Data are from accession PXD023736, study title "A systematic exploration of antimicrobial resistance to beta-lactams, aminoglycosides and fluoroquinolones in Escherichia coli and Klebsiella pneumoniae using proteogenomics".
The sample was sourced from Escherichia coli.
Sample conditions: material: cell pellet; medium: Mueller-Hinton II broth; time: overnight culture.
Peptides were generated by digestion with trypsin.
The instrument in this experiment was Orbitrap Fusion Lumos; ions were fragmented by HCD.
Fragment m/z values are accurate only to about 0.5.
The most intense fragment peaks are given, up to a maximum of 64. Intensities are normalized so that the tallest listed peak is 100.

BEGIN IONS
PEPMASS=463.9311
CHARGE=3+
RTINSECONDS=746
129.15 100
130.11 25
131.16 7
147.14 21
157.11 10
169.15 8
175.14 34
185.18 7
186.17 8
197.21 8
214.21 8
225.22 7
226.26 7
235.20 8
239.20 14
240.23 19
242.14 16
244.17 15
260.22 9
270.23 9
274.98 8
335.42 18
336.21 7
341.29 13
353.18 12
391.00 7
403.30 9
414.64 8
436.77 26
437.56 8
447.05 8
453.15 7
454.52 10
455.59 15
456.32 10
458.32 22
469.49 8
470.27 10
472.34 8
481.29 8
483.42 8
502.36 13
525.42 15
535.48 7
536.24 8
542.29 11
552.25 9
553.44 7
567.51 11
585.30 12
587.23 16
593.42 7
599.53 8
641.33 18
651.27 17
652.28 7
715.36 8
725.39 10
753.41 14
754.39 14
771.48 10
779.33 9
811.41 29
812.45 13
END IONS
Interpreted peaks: y1 = 147.14, y2 = 260.22, y4 = 536.24, y5 = 651.27, y6 = 779.33, y7²⁺ = 447.05, y9²⁺ = 567.51, y2-H2O = 242.14, b2-H2O = 239.20, b3-NH3 = 353.18, b4-NH3 = 481.29, b5-H2O = 593.42, y1-H2O or b2²⁺ = 129.15, y5 iso1 = 652.28
Match: QKLQLKDEM(+15.99)LK
Probability correct: 0.99
Also possible: none close
Mods: oxidation on M9 | Monoisotopic mass: 1388.7697 Da | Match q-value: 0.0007 | Protein: Uncharacterized protein YdcH (ydcH, P0ACW6) | Location: 54-64 | Organism: Escherichia coli | Measured neutral mass: 1388.771 Da